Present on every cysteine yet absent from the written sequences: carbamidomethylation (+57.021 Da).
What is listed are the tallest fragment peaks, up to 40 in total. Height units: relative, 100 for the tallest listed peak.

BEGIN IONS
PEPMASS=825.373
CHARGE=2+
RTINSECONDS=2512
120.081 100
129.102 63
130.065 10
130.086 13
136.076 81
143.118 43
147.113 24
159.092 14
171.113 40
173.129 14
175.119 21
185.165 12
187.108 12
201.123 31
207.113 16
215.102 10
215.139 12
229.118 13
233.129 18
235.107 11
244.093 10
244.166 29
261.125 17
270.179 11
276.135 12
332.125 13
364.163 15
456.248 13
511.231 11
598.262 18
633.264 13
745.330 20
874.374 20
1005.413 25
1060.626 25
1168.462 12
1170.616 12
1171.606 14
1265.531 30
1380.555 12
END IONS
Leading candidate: GLVDPYMEFSFCGK [very strong, 99%]
Modifications: only the fixed ones
Formula: C75H108N16O22S2
Explained intensity: 71%
Observed mass: 1648.731 Da
Residues the ladder does not order: G1-L2, C12-G13
Fragment assignments: 120.081 = immonium F | 136.076 = immonium Y | 129.102 = y1-H2O+ | 143.118 = a2+ | 171.113 = b2+ | 1265.531 = y10+ | 1005.413 = y8+ | 147.113 = y1+ | 874.374 = y7+ | 745.330 = y6+ | 233.129 = int. PY-CO | 598.262 = y5+ | 261.125 = int. PY | 207.113 = int. FS-CO | 364.163 = y3+ | 130.086 = y1-NH3+ | 633.264 = y10++ | 187.108 = y2-NH3+ | 1380.555 = y11+ | 1168.462 = y9+ | 511.231 = y4+ | 235.107 = int. FS | 270.179 = b3+ | 215.102 = int. VD

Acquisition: Sample from Pocillopora acuta. Proteolytic enzyme: trypsin. Which instrument and fragmentation? Q Exactive HF and HCD.